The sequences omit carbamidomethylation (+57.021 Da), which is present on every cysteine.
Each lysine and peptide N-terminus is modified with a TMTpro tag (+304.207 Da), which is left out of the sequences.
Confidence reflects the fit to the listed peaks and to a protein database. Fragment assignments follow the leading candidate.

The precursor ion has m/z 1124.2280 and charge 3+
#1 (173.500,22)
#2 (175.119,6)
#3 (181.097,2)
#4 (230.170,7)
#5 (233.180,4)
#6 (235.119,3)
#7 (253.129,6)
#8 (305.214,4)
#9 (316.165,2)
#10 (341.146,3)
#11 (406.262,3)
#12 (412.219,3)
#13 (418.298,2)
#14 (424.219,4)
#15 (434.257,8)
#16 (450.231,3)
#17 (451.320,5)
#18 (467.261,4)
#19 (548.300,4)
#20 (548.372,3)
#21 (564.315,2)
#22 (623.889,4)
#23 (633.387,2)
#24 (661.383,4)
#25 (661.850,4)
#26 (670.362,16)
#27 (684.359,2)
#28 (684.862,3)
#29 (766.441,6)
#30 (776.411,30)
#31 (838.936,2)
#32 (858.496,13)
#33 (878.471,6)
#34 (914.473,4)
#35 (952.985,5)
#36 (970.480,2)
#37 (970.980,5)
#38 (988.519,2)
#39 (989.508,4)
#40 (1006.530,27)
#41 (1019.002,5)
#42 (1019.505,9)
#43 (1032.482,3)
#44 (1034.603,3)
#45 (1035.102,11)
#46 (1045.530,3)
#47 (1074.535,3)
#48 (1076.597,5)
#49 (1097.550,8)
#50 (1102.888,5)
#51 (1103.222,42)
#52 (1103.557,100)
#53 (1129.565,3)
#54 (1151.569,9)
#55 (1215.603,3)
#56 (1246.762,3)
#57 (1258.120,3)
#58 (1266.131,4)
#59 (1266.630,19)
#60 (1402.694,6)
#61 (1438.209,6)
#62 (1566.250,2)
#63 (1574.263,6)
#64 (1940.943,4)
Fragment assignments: 1103.557: y10-H2O, 776.411: b4, 1006.530: y9, 1019.505: y19²⁺+i, 434.257: b1, 1402.694: y13, 175.119: y1, 878.471: y8, 970.980: y18²⁺+i, 1019.002: y19²⁺, 1102.888: parent-CH4SO³⁺, 305.214: intact tag, 989.508: y9-NH3, 548.300: b2, 661.383: b3, 450.231: y4, 1074.535: b7, 406.262: a1, 341.146: internal-PDQ, 412.219: internal-PSNL, 970.480: y18²⁺, 988.519: y9-H2O, 316.165: internal-PFA, 633.387: a3
Top hit: ENLDPSNLM[Oxidation]PPPNQTPSPDQPFALSTSR
ID confidence: 90%
Not ruled out: -
Molecular formula: C139[13C]7H229N37[15N]2O50S; Theoretical neutral mass: 3369.6472 Da; Precursor mass error: +4.4 ppm; Intensity explained: 49%; Backbone bonds with an ion: 12 of 27; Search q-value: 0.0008; Species: Rattus norvegicus; Precursor neutral mass: 3369.662 Da

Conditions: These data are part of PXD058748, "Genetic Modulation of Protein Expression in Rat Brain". Material from Rattus norvegicus was analysed. Sample details: material: whole brain. Proteins were proteolysed with trypsin. Instrument: Orbitrap Fusion (fragmentation by HCD).